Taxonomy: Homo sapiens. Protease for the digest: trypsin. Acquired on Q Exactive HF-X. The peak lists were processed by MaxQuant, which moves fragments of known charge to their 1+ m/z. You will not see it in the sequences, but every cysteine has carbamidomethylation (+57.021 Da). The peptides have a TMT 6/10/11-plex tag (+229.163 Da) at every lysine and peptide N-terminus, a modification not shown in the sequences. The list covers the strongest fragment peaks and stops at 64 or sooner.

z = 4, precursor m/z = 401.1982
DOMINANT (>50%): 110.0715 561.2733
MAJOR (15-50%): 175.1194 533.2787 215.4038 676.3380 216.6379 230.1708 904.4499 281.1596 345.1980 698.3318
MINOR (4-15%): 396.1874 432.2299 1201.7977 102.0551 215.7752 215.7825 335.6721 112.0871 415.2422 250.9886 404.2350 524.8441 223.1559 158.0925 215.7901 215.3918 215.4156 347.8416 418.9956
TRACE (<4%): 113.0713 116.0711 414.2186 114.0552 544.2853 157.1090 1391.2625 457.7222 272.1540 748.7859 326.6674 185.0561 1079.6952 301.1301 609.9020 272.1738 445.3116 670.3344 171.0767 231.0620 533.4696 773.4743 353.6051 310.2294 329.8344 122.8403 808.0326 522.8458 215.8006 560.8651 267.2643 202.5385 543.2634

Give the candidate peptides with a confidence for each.
1) DSEHIDDETRR, confident

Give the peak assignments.
imm E 102.0551, imm H 110.0715, imm R-NH3 112.0871, y1-H2O 157.1090, y1-NH3 158.0925, y1 175.1194, y3++ 216.6379, cleaved tag 230.1708, int DD 231.0620, y4-H2O++ 272.1540, y4++ 281.1596, b1 345.1980, y8+++ 347.8416, y6++ 396.1874, a2 404.2350, b2-H2O 414.2186, y3-NH3 415.2422, b2 432.2299, a3 533.2787, b3-H2O 543.2634, y4-NH3 544.2853, b3 561.2733, a4 670.3344, y5 676.3380, b4 698.3318, y7 904.4499

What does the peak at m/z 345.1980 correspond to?
At m/z 345.1980: b1, corresponding to the first residue (D), charge 1+.

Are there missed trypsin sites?
The enzyme failed to cut after R10, giving a count of 1.

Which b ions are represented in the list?
b1, b2, b3 and b4.